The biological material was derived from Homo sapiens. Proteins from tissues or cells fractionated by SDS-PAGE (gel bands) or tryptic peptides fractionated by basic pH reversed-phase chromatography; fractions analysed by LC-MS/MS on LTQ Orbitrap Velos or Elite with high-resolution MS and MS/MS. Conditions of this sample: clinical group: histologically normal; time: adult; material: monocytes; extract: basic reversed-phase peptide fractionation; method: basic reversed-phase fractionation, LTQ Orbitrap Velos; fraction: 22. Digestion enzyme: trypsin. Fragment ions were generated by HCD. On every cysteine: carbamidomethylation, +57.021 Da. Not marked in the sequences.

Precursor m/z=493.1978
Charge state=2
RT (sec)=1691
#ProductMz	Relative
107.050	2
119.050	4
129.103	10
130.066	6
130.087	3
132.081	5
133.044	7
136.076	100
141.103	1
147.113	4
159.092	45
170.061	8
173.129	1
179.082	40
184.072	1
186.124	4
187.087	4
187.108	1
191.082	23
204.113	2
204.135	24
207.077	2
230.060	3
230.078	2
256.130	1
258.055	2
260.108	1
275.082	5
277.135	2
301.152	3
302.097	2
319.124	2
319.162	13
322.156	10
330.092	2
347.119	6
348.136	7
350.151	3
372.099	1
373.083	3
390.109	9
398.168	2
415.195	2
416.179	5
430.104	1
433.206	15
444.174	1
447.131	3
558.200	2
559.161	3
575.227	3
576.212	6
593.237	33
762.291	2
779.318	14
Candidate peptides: {"[+43.0058]-YWCNDGK": "confident"}
Modifications: carbamylation on the N-terminus
Molecular formula: C42H56N12O14S
Monoisotopic mass: 984.3760 Da
Precursor error: +5.2 ppm
Bonds covered: 6 of 6
Protein match: Lysozyme C (LYZ, P61626)
Measured neutral mass: 984.381 Da
Order not shown by the fragments: none
Peak annotations: 129.103 -> y1-H2O, 130.087 -> y1-NH3, 133.044 -> Imm-C(cam), 136.076 -> Imm-Y, 147.113 -> y1, 159.092 -> Imm-W, 179.082 -> a1, 186.124 -> y2-H2O, 187.108 -> y2-NH3, 204.135 -> y2, 207.077 -> b1, 230.078 -> int(ND), 275.082 -> int(CN), 301.152 -> y3-H2O, 319.124 -> int(WC-CO), 319.162 -> y3, 347.119 -> int(WC), 390.109 -> int(CND), 415.195 -> y4-H2O, 416.179 -> y4-NH3, 433.206 -> y4, 447.131 -> int(CNDG), 575.227 -> y5-H2O, 576.212 -> y5-NH3, 593.237 -> y5, 762.291 -> y6-NH3, 779.318 -> y6